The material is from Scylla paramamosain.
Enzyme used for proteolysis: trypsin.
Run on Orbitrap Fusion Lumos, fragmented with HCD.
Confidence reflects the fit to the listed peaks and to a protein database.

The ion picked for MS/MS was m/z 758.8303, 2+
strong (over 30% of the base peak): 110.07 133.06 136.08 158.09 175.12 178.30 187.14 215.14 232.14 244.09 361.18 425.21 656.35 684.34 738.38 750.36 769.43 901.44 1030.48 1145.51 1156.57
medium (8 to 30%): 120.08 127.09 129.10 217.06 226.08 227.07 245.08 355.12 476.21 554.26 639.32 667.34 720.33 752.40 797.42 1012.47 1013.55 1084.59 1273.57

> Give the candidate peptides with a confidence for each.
{"DQQDEYALESYR": "99%"}

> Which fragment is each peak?
175.12 y1 | 361.18 y6-NH3(2+) | 136.08 immonium Y | 738.38 y6 | 901.44 y7 | 244.09 b2 | 425.21 y3 | 1145.51 y9 | 158.09 y1-NH3 | 1030.48 y8 | 554.26 y4 | 227.07 b2-NH3 | 355.12 b3-NH3 | 667.34 y5 | 226.08 b2-H2O | 1273.57 y10 | 245.08 DE internal | 1012.47 y8-H2O

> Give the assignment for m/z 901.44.
That's y7 at m/z 901.44, in other words the last 7 residues (YALESYR), charge 1+.

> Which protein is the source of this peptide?
acetyl-CoA C-acetyltransferase (O3P69_011092, A0AAW0STC3), residues 192 to 203.

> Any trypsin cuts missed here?
It has none.

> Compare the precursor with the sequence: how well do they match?
The calculated m/z equals 758.8312; accordingly, the error equals -1.1 ppm.